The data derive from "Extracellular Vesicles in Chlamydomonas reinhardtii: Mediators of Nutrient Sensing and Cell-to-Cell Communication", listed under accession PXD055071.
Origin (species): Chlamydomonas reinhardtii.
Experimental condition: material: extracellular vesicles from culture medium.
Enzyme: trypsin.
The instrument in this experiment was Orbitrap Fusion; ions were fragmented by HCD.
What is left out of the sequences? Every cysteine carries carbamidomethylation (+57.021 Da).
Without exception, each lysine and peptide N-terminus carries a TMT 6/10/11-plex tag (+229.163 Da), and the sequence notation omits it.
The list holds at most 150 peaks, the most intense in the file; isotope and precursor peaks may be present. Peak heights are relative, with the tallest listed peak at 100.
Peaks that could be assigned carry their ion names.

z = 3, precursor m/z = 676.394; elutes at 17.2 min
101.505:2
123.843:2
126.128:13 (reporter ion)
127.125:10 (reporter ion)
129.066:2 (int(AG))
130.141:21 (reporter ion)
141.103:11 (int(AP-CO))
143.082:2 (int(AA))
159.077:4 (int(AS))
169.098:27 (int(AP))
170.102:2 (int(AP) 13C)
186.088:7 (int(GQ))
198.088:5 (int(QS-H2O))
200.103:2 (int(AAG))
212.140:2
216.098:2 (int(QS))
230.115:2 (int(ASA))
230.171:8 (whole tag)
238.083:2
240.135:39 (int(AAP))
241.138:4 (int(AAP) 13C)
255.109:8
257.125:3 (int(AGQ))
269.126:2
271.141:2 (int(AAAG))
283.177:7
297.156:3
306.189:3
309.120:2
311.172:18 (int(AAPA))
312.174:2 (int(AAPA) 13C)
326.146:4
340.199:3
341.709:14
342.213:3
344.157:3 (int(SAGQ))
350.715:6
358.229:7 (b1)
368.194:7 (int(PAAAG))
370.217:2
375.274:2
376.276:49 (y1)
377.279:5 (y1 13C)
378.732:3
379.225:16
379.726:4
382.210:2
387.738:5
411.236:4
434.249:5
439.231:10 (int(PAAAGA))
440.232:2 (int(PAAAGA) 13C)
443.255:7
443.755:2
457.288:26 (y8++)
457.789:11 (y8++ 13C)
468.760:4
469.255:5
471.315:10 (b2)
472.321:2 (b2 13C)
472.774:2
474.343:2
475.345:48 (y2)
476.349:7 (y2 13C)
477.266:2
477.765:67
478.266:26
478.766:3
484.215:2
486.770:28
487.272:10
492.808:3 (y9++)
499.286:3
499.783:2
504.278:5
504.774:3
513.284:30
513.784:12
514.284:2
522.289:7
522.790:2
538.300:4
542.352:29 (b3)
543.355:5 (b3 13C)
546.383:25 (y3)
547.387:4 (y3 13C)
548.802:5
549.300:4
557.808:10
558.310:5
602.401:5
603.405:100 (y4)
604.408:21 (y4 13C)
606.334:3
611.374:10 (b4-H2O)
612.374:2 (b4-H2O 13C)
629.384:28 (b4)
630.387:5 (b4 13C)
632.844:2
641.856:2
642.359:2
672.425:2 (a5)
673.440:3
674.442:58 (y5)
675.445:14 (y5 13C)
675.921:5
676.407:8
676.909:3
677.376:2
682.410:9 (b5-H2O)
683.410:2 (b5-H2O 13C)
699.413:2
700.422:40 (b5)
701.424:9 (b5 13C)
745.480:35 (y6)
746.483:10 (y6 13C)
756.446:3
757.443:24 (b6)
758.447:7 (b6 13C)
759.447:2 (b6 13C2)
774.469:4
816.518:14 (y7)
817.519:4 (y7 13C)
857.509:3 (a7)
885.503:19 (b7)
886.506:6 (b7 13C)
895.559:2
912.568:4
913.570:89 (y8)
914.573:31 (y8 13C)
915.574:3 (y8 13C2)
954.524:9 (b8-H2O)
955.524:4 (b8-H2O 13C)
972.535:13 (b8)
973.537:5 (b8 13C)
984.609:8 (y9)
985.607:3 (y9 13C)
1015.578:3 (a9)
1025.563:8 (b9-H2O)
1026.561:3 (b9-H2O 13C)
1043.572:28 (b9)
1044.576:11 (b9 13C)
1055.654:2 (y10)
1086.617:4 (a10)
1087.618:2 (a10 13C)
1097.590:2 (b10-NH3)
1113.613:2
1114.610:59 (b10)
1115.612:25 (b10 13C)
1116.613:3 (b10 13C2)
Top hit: QLASAGQSAAPAAAGAVK (prob. 99%)
Mods: only the fixed ones | Molecular formula: C82[13C]8H153N23[15N]2O27 | Explained intensity: 74% | Bonds covered: 17 of 17 | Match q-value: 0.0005 | Protein: Mitochondrial cardiolipin hydrolase (CHLREDRAFT_190403, A8IW99) | Residues: 37-54 | Protein's organism: Chlamydomonas reinhardtii | Observed mass: 2026.160 Da | Residues whose order the peaks leave open: none